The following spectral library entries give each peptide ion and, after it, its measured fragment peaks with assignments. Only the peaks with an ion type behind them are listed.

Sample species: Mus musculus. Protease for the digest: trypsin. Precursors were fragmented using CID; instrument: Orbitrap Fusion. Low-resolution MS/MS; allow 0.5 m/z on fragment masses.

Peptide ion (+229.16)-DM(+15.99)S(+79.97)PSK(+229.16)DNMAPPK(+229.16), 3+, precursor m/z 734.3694
(376.4,0.071) y1
(561.2,0.148) b3-H3PO4
(562.3,0.051) b3-H3PO4 iso1
(570.3,0.155) y3
(571.5,0.075) y3 iso1
(600.9,0.042) b6^2
(641.5,0.027) y4
(658.4,0.139) b7^2 or b4-H3PO4
(702.0,1.000) precursor-H3PO4^3
(767.4,0.046) b10-H3PO4^2
(772.2,0.331) y10^2
(929.2,0.031) y12^2
Est. probability: 0.85
Not ruled out: (+229.16)-DM(+15.99)SPS(+79.97)K(+229.16)DNMAPPK(+229.16) (0.15)